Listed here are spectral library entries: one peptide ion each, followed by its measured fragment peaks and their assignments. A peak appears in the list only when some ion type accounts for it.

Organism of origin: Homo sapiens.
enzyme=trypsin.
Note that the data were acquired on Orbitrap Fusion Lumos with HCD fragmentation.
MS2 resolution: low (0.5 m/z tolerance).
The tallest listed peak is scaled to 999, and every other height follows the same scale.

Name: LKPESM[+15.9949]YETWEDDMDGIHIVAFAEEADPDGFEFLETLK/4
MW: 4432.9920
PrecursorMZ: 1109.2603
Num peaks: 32
242.24 84 b2
361.22 146 y3
490.31 170 y4
603.44 114 y5
648.59 645 y11++
706.11 112 b11++ or y12++
750.51 159 y6
751.45 90 y6 13C
879.55 223 y7
880.57 110 y7 13C
1026.59 108 y8
1027.59 68 y8 13C
1083.66 428 y9
1084.67 231 y9 13C
1097.77 233 b18++
1154.39 232 b19++
1198.65 278 y10
1199.67 182 y10 13C
1203.85 242 b20++
1239.44 438 b21++
1277.73 76 y11-H2O
1281.52 99 b10
1295.74 999 y11
1296.68 735 y11 13C
1313.03 304 b22++
1348.43 233 b23++
1410.69 231 y12 or b11
1412.96 250 b24++
1477.52 68 b25++
1481.73 102 y13
1482.79 65 y13 13C
1570.51 202 b27++
Probability: 85%
Other candidates: LKPESMYETWEDDM[+15.9949]DGIHIVAFAEEADPDGFEFLETLK	15%

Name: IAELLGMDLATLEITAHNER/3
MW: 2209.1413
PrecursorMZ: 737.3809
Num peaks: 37
157.09 278 y1-H2O or a2
175.11 113 y1
185.13 714 b2
286.21 120 a3 or y2-H2O
304.13 288 y2
314.19 999 b3
399.30 274 a4
427.27 528 b4
428.31 118 b4 13C
512.33 118 a5
555.26 298 y4
556.31 107 y4 13C
592.38 110 y10++
626.34 248 y5
627.48 101 y5 13C
628.18 91 y11++
684.53 204 y12++
727.39 448 y6
742.21 183 y13++ or b14++
807.76 123 y14++
827.09 115 y15-H2O++
836.13 870 y15++
840.46 395 y7
841.42 243 y7 13C
892.45 157 y16++
949.15 145 y17++
969.50 603 y8
970.52 383 y8 13C
1013.84 100 y18++
1082.61 398 y9
1083.65 258 y9 13C
1183.66 722 y10
1184.64 437 y10 13C
1254.69 552 y11
1255.66 389 y11 13C
1367.75 106 y12
1482.80 150 y13
Probability: 90%

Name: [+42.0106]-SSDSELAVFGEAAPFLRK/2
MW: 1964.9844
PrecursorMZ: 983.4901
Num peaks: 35
199.07 121 b2-H2O
217.14 61 b2
314.06 147 b3-H2O
332.07 144 b3
401.20 241 b4-H2O
419.14 120 b4
530.16 445 b5-H2O
548.18 386 b5
643.37 136 y5-NH3 or b6-H2O
660.41 314 y5
661.27 473 b6
662.27 81 b6 13C
714.33 86 b7-H2O
731.46 142 y6
732.32 366 b7
733.37 72 b7 13C
802.51 164 y7
813.38 51 b8-H2O
831.52 99 b8
913.61 72 y8-H2O
931.49 155 y8
932.51 94 y8 13C
974.63 57 p-H2O++
988.60 520 y9
989.56 184 y9 13C
1007.49 117 a10
1117.69 70 y10-H2O
1135.68 999 y10
1136.64 355 y10 13C
1234.75 545 y11
1235.73 227 y11 13C
1305.74 511 y12
1306.75 237 y12 13C
1418.90 162 y13
1419.82 81 y13 13C
Probability: 90%